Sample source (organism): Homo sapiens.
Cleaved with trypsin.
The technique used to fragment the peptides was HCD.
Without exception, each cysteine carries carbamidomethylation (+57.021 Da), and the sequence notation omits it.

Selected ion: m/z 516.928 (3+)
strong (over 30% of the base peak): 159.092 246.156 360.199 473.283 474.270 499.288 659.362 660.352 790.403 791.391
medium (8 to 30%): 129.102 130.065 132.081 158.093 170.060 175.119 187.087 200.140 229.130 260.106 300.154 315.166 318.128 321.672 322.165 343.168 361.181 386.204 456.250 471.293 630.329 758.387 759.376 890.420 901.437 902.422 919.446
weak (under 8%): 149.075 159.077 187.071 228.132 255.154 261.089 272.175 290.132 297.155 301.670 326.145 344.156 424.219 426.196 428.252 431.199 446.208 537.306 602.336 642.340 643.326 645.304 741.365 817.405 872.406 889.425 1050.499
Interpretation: AKDAIMQMWLN[Deamidated]AR (prob. 90%); alternatively AKDAIMQ[Deamidated]MWLNAR (prob. 10%)
The doubt is over which residue is modified.
Chemical formula: C67H109N19O19S2
Monoisotopic mass: 1547.7589 Da
Share of listed intensity explained: 58%
From protein: Plasmalemma vesicle-associated protein (PLVAP, Q9BX97)
Protein's organism: Homo sapiens
Precursor neutral mass: 1547.762 Da
What each peak is (best match):
246.16  y2
159.09  imm. W
660.35  y5
474.27  y4
791.39  y6
499.29  b5
175.12  y1
630.33  b6
361.18  y3
300.15  internal DAI
758.39  b7
919.45  y7
315.17  b3
260.11  internal MQ
200.14  b2
471.29  a5
322.17  y5-NH3^2
386.20  b4
902.42  y7-NH3
318.13  internal MW
158.09  y1-NH3
229.13  y2-NH3
889.43  b8
290.13  internal MW-CO
428.25  internal KDAI
431.20  internal DAIM
741.37  b7-NH3
602.34  a6
187.07  internal DA
297.16  b3-H2O
872.41  b8-NH3
159.08  internal DA-CO
643.33  y5-NH3
344.16  y3-NH3